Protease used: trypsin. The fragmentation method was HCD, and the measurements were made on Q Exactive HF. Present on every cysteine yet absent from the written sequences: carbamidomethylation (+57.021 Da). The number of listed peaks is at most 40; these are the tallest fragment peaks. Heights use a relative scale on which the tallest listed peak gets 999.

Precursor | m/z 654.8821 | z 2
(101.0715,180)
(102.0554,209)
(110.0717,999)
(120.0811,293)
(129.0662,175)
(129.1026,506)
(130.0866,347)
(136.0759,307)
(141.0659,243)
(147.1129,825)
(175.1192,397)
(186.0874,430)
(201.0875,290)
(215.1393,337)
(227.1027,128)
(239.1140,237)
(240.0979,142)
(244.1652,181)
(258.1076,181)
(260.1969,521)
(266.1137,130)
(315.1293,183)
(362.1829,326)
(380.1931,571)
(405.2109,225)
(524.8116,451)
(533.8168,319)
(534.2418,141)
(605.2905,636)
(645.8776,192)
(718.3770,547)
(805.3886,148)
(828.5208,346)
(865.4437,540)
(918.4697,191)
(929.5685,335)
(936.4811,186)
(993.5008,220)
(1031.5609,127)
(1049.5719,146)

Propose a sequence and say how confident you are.
EIHTGPSTLIIK, almost certain

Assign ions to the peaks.
a1 (102.0554), H immonium (110.0717), y1-H2O (129.1026), y1-NH3 (130.0866), y1 (147.1129), a2 (215.1393), HT internal (239.1140), y2 (260.1969), b3-H2O (362.1829), b3 (380.1931), y10-H2O^2 (524.8116), y10^2 (533.8168), prec-H2O^2 (645.8776), b8-H2O (805.3886), y8 (828.5208), b9-H2O (918.4697), y9 (929.5685), b9 (936.4811), b10-H2O (1031.5609), b10 (1049.5719)
Likely also present: GGAEQFIAETER [z=2] - y1 (175.1192), b3 (186.0874), b4 (315.1293), y3 (405.2109), y5 (605.2905), y6 (718.3770), y7 (865.4437), y8 (993.5008)